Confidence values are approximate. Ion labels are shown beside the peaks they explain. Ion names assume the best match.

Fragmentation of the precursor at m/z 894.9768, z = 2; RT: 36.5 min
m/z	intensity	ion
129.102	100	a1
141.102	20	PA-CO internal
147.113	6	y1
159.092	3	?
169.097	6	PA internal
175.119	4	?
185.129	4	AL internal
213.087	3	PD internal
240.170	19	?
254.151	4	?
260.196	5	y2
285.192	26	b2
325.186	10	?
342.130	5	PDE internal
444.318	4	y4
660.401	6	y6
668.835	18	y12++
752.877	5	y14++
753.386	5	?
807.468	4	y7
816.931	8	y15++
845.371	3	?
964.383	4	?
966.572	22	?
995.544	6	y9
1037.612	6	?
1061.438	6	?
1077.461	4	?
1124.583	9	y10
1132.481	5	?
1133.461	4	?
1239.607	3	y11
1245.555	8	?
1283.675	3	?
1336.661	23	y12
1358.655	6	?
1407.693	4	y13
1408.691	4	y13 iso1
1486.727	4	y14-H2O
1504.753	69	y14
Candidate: [Carbamidomethyl]-VKPAPDETSFSEALLK
P(correct): 80%
Other candidates: VK[Carbamidomethyl]PAPDETSFSEALLK (5%)
Taxon: Homo sapiens

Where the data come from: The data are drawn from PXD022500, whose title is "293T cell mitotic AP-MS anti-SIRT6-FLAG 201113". Sample: Homo sapiens. Recorded for this sample: strain: HEK293T; material: cells; treatment: paclitaxel (mitotic arrest); time: mitosis; medium: DMEM with 10% fetal bovine serum; extract: anti-FLAG immunoprecipitation, in-gel digest. Protease for the digest: trypsin. Fragmentation was carried out by HCD, with Q Exactive HF as the instrument.